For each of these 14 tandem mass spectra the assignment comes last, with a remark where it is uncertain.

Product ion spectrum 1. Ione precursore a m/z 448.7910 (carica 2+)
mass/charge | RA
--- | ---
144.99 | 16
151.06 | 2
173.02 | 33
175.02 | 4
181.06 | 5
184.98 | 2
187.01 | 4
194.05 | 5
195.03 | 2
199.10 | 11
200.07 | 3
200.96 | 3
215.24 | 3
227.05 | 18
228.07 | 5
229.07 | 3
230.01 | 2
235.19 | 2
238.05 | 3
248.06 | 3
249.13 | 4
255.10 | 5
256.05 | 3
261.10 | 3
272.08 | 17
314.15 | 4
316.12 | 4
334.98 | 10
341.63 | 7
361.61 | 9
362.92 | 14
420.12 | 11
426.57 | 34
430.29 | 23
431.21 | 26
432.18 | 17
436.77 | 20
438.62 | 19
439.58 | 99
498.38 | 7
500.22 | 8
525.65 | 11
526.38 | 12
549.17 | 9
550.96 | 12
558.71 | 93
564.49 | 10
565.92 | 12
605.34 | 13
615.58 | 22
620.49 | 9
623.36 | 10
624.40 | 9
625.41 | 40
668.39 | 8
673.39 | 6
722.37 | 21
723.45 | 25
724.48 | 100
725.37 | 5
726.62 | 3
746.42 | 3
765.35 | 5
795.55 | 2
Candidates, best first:
  TAVVLVYK(+4.03) 99%
Elemental formula: C43H69[2H]4N9O11
Precursor mass error: -0.7 ppm
Bond coverage: 6 of 7
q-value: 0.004
Taxon: Homo sapiens
Order not fixed by the main ion series: L5-V6
Explained peaks: {"724.48": "y6", "439.58": "precursor-H2O++", "625.41": "y5", "173.02": "b2", "272.08": "b3", "144.99": "a2", "362.92": "y6++", "526.38": "y4", "725.37": "y6 iso1", "314.15": "y2", "746.42": "b7", "151.06": "y1", "795.55": "y7"}

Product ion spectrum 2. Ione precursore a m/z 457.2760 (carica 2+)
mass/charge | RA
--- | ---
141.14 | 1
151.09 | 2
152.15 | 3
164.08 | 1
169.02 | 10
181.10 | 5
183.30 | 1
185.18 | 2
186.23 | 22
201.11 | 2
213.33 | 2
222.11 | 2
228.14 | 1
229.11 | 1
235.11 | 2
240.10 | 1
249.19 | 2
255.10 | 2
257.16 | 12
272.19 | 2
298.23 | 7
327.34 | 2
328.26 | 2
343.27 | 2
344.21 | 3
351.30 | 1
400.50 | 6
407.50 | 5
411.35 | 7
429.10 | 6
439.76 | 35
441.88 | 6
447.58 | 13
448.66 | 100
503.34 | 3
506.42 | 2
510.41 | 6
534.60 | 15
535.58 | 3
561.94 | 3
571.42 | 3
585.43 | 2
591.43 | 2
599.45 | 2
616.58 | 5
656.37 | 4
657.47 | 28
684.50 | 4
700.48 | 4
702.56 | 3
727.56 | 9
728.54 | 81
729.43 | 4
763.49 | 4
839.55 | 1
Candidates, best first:
  GQAFVIFK(+4.03) 99%
Elemental formula: C45H64[2H]4N10O10
Precursor mass error: +0.4 ppm
Bond coverage: 6 of 7
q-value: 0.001
Order not fixed by the main ion series: G1-Q2
Explained peaks: {"448.66": "precursor-H2O++", "728.54": "y6", "657.47": "y5", "186.23": "b2", "257.16": "b3", "169.02": "b2-NH3", "411.35": "y3", "298.23": "y2", "510.41": "y4", "729.43": "y6 iso1", "763.49": "b7", "503.34": "b5", "599.45": "b6-NH3"}

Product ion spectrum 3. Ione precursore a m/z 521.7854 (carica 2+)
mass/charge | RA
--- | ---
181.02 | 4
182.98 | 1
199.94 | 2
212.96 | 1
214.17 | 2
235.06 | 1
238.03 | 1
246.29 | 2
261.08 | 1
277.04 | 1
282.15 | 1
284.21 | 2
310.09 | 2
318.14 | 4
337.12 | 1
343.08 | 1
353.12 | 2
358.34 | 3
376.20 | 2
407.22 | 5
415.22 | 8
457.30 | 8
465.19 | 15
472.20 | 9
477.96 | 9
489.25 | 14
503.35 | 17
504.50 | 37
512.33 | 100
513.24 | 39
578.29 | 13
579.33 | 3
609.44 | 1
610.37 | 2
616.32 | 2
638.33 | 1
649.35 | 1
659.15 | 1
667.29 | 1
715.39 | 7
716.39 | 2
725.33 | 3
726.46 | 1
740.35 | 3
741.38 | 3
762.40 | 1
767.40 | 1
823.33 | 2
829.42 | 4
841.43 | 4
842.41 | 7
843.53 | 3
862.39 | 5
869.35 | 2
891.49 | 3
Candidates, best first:
  VNNHLFHR(+6.02) 99%
Elemental formula: C40[13C]6H69N17O11
Precursor mass error: -0.1 ppm
Bond coverage: 5 of 7
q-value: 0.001
Taxon: Homo sapiens
Order not fixed by the main ion series: H4-F6
Explained peaks: {"512.33": "precursor-H2O++", "465.19": "y3 or b4", "578.29": "y4 or b5", "472.20": "y7++", "415.22": "y6++", "715.39": "y5", "862.39": "b7", "181.02": "y1", "318.14": "y2", "829.42": "y6", "725.33": "b6", "358.34": "y5++", "716.39": "y5 iso1", "726.46": "b6 iso1"}

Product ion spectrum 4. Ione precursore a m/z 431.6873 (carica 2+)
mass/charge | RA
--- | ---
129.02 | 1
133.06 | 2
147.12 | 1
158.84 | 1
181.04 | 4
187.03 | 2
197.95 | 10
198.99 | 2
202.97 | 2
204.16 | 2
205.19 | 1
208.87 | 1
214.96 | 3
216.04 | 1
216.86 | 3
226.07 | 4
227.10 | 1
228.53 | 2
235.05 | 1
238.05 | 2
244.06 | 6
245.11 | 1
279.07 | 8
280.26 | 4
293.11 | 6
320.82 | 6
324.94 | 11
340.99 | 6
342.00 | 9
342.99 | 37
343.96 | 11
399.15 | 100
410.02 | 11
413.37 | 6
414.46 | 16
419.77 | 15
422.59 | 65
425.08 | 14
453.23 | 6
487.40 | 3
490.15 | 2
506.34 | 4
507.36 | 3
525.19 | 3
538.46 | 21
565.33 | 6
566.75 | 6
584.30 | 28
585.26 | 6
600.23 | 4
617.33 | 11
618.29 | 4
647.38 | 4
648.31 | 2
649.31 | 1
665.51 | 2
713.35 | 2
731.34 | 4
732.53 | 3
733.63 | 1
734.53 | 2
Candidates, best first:
  MM(+15.99)MQSGR(+6.02) 80%
  M(+15.99)MMQSGR(+6.02) 20%
Explained peaks (best match): {"422.59": "precursor-H2O++", "584.30": "y5", "410.02": "b3", "279.07": "b2", "453.23": "y4", "585.26": "y5 iso1", "731.34": "y6", "181.04": "y1"}

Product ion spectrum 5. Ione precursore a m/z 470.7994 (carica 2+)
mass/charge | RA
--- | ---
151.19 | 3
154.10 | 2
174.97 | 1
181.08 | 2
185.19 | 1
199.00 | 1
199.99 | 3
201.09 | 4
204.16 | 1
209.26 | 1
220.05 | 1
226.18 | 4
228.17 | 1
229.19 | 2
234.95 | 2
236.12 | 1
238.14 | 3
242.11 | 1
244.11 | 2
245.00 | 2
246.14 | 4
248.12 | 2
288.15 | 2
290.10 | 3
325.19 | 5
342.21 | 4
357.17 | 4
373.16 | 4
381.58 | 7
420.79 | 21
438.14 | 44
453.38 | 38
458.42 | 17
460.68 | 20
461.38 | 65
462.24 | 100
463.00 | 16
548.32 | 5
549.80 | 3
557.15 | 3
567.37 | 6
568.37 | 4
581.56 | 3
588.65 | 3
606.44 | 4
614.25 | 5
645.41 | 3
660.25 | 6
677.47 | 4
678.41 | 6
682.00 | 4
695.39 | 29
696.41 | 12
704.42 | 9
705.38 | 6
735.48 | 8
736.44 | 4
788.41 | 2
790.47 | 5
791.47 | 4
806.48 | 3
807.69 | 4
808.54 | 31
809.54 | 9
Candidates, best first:
  K(+4.03)LQELSSK(+4.03) 99%
Elemental formula: C40H65[2H]8N11O14
Precursor mass error: +0.2 ppm
Bond coverage: 7 of 7
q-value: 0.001
Taxon: Homo sapiens
Order not fixed by the main ion series: none
Explained peaks: {"462.24": "precursor-H2O++", "438.14": "y4", "808.54": "y7", "695.39": "y6", "696.41": "y6 iso1", "809.54": "y7 iso1", "567.37": "y5", "678.41": "y6-NH3", "325.19": "y3", "357.17": "b3-NH3", "246.14": "b2", "677.47": "y6-H2O", "151.19": "y1", "238.14": "y2", "229.19": "b2-NH3", "228.17": "b2-H2O"}

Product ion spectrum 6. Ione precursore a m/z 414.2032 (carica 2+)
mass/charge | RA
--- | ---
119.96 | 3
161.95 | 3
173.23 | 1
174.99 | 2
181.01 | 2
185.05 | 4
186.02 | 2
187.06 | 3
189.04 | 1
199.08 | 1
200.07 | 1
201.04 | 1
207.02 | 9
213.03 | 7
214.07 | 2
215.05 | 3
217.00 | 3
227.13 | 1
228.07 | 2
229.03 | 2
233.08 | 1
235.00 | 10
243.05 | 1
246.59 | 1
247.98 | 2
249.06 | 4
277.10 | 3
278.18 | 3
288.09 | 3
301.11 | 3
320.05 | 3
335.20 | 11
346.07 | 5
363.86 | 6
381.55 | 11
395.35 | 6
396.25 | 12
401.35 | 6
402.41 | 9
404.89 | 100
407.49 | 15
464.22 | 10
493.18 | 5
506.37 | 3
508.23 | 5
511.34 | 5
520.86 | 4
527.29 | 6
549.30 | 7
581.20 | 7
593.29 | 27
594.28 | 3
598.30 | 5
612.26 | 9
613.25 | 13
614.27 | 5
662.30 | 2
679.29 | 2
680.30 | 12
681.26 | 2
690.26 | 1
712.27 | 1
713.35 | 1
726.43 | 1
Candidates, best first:
  FSEEGPR(+6.02) 99%
Elemental formula: C29[13C]6H52N10O13
Precursor mass error: +0.2 ppm
Bond coverage: 6 of 6
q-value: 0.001
Taxon: Homo sapiens
Order not fixed by the main ion series: none
Explained peaks: {"404.89": "precursor-H2O++", "593.29": "y5", "680.30": "y6", "335.20": "y3", "235.00": "b2", "464.22": "y4", "207.02": "a2", "346.07": "b3-H2O", "493.18": "b4", "217.00": "b2-H2O", "594.28": "y5 iso1", "278.18": "y2", "181.01": "y1", "681.26": "y6 iso1"}

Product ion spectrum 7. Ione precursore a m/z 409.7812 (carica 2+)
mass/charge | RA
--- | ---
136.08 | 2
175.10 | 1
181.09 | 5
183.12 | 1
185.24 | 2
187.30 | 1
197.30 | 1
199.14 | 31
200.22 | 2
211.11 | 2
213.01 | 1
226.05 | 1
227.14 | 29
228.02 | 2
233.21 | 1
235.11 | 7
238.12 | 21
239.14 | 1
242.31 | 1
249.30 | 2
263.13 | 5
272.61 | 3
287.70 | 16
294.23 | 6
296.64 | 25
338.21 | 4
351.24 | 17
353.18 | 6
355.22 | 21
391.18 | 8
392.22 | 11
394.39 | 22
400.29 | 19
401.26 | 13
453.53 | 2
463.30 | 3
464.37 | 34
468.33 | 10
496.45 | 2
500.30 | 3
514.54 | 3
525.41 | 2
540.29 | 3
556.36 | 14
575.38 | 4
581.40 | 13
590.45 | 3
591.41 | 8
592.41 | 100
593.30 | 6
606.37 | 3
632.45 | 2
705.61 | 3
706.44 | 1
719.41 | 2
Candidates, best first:
  LIQLLGR(+6.02) 65%
  LLQLLGR(+6.02) 35%
Explained peaks (best match): {"592.41": "y5", "464.37": "y4", "199.14": "a2", "227.14": "b2", "296.64": "y5++", "238.12": "y2", "355.22": "b3", "351.24": "y3", "581.40": "b5", "468.33": "b4", "353.18": "y6++", "593.30": "y5 iso1", "181.09": "y1", "575.38": "y5-NH3", "338.21": "b3-NH3", "705.61": "y6", "706.44": "y6 iso1"}

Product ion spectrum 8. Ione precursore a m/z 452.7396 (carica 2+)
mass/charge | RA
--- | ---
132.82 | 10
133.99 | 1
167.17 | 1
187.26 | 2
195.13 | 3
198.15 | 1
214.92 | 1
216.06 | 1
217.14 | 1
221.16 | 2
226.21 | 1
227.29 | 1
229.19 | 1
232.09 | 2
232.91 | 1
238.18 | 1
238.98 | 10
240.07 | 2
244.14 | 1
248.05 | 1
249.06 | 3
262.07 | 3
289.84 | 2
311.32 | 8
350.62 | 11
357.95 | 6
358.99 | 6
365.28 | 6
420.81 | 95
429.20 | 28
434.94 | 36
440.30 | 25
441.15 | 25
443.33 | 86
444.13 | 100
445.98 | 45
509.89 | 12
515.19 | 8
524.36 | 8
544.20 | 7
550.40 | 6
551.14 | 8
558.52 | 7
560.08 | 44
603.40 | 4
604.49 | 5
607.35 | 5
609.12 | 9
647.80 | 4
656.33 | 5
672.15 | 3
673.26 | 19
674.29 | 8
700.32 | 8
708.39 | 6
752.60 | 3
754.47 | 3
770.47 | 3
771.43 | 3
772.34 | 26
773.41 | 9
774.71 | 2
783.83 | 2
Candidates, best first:
  K(+4.03)VEDMM(+15.99)K(+4.03) 85%
  K(+4.03)VEDM(+15.99)MK(+4.03) 10%
Elemental formula: C36H57[2H]8N9O13S2
Precursor mass error: +0.1 ppm
Bond coverage: 5 of 6
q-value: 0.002
Taxon: Homo sapiens
Order not fixed by the main ion series: M6-K7
Explained peaks (best match): {"444.13": "precursor-H2O++", "429.20": "y3", "772.34": "y6", "673.26": "y5", "773.41": "y6 iso1", "674.29": "y5 iso1", "544.20": "y4", "656.33": "y5-NH3", "607.35": "b5"}

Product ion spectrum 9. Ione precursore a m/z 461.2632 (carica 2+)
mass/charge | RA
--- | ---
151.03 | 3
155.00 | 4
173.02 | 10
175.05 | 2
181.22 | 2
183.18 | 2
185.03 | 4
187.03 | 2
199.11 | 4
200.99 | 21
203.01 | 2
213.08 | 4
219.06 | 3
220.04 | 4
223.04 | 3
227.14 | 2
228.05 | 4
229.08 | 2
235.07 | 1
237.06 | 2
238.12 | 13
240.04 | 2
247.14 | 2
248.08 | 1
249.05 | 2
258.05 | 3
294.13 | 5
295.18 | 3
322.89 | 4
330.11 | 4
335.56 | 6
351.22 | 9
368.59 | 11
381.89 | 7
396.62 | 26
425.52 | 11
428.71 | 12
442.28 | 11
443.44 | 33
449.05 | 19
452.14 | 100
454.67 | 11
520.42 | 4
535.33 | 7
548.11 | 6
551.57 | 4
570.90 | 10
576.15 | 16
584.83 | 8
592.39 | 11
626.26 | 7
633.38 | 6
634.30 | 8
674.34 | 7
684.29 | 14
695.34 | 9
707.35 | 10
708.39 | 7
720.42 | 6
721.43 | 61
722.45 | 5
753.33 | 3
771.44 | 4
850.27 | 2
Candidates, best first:
  AEEQLLSK(+4.03) 99%
Elemental formula: C39H64[2H]4N10O15
Precursor mass error: +0.2 ppm
Bond coverage: 5 of 7
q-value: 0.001
Taxon: Homo sapiens
Order not fixed by the main ion series: A1-E2, Q4-L5
Explained peaks: {"452.14": "precursor-H2O++", "721.43": "y6", "200.99": "b2", "684.29": "b6", "238.12": "y2", "592.39": "y5", "173.02": "a2", "351.22": "y3", "722.45": "y6 iso1", "771.44": "b7", "330.11": "b3", "220.04": "y2-H2O", "151.03": "y1", "753.33": "b7-H2O"}

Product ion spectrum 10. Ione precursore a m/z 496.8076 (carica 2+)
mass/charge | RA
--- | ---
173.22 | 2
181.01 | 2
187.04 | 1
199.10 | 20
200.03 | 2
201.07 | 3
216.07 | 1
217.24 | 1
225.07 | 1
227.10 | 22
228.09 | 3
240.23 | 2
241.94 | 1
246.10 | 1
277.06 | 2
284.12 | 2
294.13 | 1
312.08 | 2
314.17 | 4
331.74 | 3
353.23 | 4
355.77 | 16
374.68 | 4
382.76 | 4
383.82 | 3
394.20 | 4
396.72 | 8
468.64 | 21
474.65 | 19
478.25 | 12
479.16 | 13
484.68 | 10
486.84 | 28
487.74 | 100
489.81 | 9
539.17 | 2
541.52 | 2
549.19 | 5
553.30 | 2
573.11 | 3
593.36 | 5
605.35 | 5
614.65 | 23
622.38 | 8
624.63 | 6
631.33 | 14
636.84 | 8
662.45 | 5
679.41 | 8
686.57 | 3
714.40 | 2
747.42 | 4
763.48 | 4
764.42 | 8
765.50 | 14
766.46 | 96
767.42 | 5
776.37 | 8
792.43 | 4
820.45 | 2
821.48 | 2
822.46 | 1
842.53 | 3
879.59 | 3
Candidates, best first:
  ILSGPFVQK(+4.03) 99%
Elemental formula: C47H73[2H]4N11O12
Precursor mass error: +0.2 ppm
Bond coverage: 6 of 8
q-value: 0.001
Taxon: Homo sapiens
Order not fixed by the main ion series: P5-V7
Explained peaks: {"487.74": "precursor-H2O++", "766.46": "y7", "227.10": "b2", "199.10": "a2", "679.41": "y6", "622.38": "y5", "662.45": "y6-NH3", "767.42": "y7 iso1", "605.35": "y5-NH3", "353.23": "b4-H2O", "314.17": "b3", "879.59": "y8", "842.53": "b8", "714.40": "b7"}

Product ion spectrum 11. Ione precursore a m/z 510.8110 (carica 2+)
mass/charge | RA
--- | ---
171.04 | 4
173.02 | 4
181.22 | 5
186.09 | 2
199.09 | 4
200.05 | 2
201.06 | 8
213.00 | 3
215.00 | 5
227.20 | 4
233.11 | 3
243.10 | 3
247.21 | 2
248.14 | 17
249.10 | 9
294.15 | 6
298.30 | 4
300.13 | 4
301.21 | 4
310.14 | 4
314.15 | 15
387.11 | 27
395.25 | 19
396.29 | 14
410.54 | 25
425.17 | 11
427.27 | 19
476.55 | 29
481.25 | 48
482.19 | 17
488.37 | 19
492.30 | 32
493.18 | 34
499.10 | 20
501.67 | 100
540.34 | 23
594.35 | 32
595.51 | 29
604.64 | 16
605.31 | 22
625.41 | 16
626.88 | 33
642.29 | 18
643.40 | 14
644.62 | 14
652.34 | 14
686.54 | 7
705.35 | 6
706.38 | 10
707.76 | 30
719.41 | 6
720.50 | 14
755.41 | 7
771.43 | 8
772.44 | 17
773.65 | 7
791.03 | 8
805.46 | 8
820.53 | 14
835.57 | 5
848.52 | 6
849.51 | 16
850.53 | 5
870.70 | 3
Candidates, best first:
  SLLLLGNER(+6.02) 99%
Elemental formula: C38[13C]6H79N13O14
Precursor mass error: +0.4 ppm
Bond coverage: 6 of 8
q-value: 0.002
Taxon: Homo sapiens
Order not fixed by the main ion series: S1-L2, G6-N7
Explained peaks: {"501.67": "precursor-H2O++", "481.25": "y4", "594.35": "y5", "540.34": "b5", "427.27": "b4", "482.19": "y4 iso1", "314.15": "b3", "820.53": "y7", "201.06": "b2", "181.22": "y1", "173.02": "a2", "310.14": "y2"}

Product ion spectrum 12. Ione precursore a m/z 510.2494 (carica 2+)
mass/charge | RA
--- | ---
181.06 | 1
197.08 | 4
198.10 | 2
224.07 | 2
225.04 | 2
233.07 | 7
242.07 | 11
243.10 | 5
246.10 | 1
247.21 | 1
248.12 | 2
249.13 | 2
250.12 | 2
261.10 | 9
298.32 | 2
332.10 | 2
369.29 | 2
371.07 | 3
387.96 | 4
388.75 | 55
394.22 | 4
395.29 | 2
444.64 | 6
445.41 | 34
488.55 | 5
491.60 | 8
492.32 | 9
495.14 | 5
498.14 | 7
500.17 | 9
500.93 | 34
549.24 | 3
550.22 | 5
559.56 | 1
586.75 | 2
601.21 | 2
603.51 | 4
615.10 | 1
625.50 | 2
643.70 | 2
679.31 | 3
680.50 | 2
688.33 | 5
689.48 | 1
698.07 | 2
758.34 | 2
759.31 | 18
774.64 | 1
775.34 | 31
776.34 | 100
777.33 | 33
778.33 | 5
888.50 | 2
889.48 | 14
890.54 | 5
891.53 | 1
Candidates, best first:
  FIASTGM(+15.99)DR(+6.02) 99%
Elemental formula: C36[13C]6H68N12O15S
Precursor mass error: -0.6 ppm
Bond coverage: 4 of 8
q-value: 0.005
Taxon: Homo sapiens
Order not fixed by the main ion series: F1-I2, G6-R9
Explained peaks: {"500.93": "precursor-H2O++", "759.31": "y7", "242.07": "y4-H2O++ or y4-NH3++", "500.17": "y4", "492.32": "a5", "261.10": "b2", "233.07": "a2", "688.33": "y6", "549.24": "a6", "601.21": "y5", "332.10": "b3", "689.48": "y6 iso1"}

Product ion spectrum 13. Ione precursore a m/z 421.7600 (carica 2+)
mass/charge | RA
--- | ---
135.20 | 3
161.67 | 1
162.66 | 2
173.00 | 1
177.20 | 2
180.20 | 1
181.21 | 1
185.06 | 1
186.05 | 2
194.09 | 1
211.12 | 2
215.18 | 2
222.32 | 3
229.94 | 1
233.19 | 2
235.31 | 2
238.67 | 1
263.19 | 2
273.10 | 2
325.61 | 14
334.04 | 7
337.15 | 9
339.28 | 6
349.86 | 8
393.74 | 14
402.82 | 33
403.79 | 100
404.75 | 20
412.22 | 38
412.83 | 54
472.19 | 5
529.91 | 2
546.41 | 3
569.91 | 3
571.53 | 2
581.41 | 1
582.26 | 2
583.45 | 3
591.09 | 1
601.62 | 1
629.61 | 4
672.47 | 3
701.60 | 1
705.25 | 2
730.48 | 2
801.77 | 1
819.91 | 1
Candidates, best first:
  FDPAVK(+4.03)R(+6.02) 45%
Explained peaks: {"412.83": "precursor-H2O++", "412.22": "y3", "339.28": "y6-H2O++", "235.31": "a2"}

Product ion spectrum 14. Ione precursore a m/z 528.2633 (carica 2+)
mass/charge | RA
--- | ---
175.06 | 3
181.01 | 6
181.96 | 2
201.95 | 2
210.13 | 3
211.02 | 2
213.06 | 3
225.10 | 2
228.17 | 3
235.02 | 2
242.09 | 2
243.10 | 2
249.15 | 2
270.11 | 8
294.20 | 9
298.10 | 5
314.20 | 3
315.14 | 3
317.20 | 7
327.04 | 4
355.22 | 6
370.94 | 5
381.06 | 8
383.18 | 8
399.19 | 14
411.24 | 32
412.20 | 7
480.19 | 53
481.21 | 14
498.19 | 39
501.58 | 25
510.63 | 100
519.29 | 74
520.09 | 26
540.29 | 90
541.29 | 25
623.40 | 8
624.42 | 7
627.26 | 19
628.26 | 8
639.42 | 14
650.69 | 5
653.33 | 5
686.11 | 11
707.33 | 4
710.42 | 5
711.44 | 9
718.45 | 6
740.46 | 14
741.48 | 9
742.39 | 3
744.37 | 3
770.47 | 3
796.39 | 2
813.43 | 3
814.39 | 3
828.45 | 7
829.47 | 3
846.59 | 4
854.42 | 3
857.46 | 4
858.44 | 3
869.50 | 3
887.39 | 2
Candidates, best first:
  EGETVEPYK(+4.03) 99%
Elemental formula: C46H66[2H]4N10O18
Precursor mass error: -0.0 ppm
Bond coverage: 6 of 8
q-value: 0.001
Taxon: Homo sapiens
Order not fixed by the main ion series: E1-G2, Y8-K9
Explained peaks: {"540.29": "y4", "519.29": "precursor-H2O++", "498.19": "b5-H2O", "411.24": "y3", "541.29": "y4 iso1", "627.26": "b6-H2O", "740.46": "y6", "639.42": "y5", "399.19": "b4-H2O", "741.48": "y6 iso1", "628.26": "b6-H2O iso1", "412.20": "y3 iso1", "298.10": "b3-H2O", "314.20": "y2", "869.50": "y7", "887.39": "b8-H2O"}

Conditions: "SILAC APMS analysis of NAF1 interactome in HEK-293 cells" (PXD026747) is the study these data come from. Taxon: Homo sapiens. The sample: strain: Flp-In T-REx 293; material: cells; time: 3 h induction. For digestion, trypsin was used. Mass spectrometer: LTQ Orbitrap Elite. Fragments were measured at unit resolution, so match them within 0.5 m/z.